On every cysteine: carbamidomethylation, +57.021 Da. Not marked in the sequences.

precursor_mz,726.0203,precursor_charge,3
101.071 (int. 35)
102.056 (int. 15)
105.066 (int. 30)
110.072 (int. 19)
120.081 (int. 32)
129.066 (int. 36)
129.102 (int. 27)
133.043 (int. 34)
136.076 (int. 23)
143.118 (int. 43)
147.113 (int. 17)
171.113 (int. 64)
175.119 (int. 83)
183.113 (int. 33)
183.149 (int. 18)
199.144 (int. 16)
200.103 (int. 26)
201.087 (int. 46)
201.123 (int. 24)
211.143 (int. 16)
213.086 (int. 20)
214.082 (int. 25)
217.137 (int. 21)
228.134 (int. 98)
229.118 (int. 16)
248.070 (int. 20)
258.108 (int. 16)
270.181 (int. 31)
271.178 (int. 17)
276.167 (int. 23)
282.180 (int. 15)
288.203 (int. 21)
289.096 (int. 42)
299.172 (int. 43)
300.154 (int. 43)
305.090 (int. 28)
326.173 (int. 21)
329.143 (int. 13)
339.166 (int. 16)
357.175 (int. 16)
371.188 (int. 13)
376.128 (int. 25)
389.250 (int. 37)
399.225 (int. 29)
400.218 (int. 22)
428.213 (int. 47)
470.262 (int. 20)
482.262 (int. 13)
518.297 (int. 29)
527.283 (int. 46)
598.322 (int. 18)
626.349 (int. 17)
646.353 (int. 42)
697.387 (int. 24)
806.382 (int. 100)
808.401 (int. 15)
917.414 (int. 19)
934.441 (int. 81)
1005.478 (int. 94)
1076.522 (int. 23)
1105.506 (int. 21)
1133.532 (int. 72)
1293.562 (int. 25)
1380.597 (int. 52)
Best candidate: GAVAEVVAVSCGAAQCQETLR (confident, 99%)
Modifications: only the fixed ones | Theoretical neutral mass: 2175.0412 Da | Precursor mass error: -1.0 ppm | Intensity explained: 77%
Peak annotations: 101.071 (a2) | 102.056 (Imm-E) | 129.066 (b2) | 133.043 (Imm-C(cam)) | 143.118 (internal-AV-CO) | 171.113 (internal-AV) | 175.119 (y1) | 199.144 (internal-VV) | 200.103 (internal-AQ) | 201.087 (internal-AE) | 201.123 (internal-EV-CO) | 228.134 (b3) | 229.118 (internal-EV) | 248.070 (internal-SC) | 258.108 (internal-QE) | 270.181 (internal-VVA) | 271.178 (y2-NH3) | 288.203 (y2) | 289.096 (internal-QC) | 299.172 (b4) | 300.154 (internal-VAE) | 305.090 (internal-SCG) | 376.128 (internal-SCGA) | 389.250 (y3) | 399.225 (internal-VAEV) | 400.218 (a5) | 428.213 (b5) | 518.297 (y4) | 527.283 (b6) | 626.349 (b7) | 646.353 (y5) | 697.387 (b8) | 806.382 (y6) | 917.414 (y7-NH3) | 934.441 (y7) | 1005.478 (y8) | 1076.522 (y9) | 1133.532 (y10) | 1293.562 (y11) | 1380.597 (y12)

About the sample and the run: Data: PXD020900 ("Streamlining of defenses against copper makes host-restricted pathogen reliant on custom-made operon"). The material is from Bordetella bronchiseptica. The sample: material: cells; medium: Stainer-Scholte medium. Proteolysis was carried out with trypsin. The instrument was Q Exactive.